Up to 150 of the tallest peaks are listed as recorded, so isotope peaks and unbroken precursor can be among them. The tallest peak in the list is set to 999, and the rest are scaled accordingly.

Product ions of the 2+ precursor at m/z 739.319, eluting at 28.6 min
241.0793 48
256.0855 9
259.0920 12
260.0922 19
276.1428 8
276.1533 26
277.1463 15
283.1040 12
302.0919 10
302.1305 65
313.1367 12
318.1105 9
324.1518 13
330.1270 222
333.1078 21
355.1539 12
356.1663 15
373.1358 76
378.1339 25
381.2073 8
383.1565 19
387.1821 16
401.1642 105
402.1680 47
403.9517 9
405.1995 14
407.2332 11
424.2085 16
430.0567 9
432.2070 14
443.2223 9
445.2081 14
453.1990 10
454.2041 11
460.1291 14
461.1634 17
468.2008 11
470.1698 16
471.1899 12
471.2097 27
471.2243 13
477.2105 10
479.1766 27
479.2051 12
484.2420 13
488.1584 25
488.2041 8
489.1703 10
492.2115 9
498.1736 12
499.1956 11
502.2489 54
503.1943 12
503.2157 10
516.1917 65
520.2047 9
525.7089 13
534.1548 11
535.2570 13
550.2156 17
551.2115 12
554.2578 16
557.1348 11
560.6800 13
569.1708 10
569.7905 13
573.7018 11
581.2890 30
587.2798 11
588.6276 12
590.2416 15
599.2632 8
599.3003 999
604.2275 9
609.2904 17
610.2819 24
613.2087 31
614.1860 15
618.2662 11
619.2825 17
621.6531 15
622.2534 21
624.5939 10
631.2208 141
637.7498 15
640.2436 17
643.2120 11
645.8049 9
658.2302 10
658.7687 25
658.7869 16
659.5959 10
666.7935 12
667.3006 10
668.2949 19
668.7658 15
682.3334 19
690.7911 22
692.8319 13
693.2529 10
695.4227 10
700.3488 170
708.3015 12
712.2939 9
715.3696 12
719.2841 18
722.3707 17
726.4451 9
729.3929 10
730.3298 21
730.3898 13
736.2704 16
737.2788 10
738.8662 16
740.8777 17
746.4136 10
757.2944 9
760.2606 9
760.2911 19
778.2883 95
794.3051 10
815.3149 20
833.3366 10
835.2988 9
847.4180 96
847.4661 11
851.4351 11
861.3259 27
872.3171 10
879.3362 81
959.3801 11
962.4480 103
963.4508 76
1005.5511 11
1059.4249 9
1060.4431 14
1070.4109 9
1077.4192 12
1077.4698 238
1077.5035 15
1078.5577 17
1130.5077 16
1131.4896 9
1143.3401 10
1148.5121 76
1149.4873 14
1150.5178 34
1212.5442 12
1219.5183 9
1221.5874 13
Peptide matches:
1. (+42.01)-TDAADDFTPPEEK 99%
Elemental formula: C63H92N14O27; Species: Caulobacter vibrioides; Residues whose order the peaks leave open: T1-D2, E12-K13
Peak identities: 276.1533 is y2, 405.1995 is y3, 502.2489 is y4, 599.3003 is y5, 700.3488 is y6, 847.4180 is y7, 424.2085 is y7^2, 962.4480 is y8, 1077.4698 is y9, 1148.5121 is y10, 610.2819 is y11^2, 259.0920 is b2, 330.1270 is b3, 401.1642 is b4, 516.1917 is b5, 631.2208 is b6, 778.2883 is b7, 879.3362 is b8, 387.1821 is y3-18, 484.2420 is y4-18, 581.2890 is y5-18, 682.3334 is y6-18, 1060.4431 is y9-17, 1130.5077 is y10-18, 1131.4896 is y10-17, 658.7869 is y12-18^2, 241.0793 is b2-18, 383.1565 is b4-18, 498.1736 is b5-18, 613.2087 is b6-18, 861.3259 is b8-18, 302.1305 is a3, 324.1518 is internal PPE, 373.1358 is internal DAAD, 453.1990 is internal PPEE, 479.1766 is internal DDFT, 402.1680 is b4 M+1, 963.4508 is y8 M+1

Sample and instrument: The sample was sourced from Caulobacter vibrioides NA1000. Recorded for this sample: strain: NA1000; medium: PYE. enzyme=trypsin. Instrument | timsTOF Pro.